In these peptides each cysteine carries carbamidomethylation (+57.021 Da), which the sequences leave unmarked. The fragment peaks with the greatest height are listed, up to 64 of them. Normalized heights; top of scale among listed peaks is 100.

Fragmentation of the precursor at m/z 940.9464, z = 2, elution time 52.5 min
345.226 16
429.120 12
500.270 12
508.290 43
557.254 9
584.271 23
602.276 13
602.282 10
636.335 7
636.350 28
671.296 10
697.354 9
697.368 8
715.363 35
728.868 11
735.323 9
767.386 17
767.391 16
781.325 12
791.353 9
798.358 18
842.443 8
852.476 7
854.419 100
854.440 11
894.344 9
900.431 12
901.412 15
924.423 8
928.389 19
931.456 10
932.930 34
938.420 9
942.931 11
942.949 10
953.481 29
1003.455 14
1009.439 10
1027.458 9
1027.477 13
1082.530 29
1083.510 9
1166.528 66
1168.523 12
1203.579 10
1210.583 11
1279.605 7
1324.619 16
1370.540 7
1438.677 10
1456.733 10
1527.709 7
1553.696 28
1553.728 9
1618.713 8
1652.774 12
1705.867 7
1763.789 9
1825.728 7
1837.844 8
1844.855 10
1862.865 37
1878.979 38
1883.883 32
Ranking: {"IDVDNNQEVSMQYGIR": 0.99}
PTMs: none
Formula: C78H125N23O29S
Backbone bonds with an ion: 12 of 15
Protein match: Thioredoxin (trxA, A0A3M7L998)
Organism: Chryseobacterium nematophagum
Peaks accounted for: 854.419 y7, 508.290 y4, 1082.530 y9, 953.481 y8, 636.350 y5, 1553.696 y13, 928.389 b8, 767.386 y6, 1324.619 y11, 345.226 y3, 1027.477 b9, 1652.774 y14, 1210.583 y10, 671.296 b6, 1009.439 b9-H2O, 1438.677 y12, 557.254 b5

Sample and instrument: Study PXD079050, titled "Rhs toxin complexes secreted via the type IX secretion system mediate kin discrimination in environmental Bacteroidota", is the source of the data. Derived from Chryseobacterium nematophagum. The sample: material: culture supernatant (secreted proteins); time: overnight culture; extract: TCA precipitation. The proteins had been digested by trypsin. Spectra from timsTOF HT.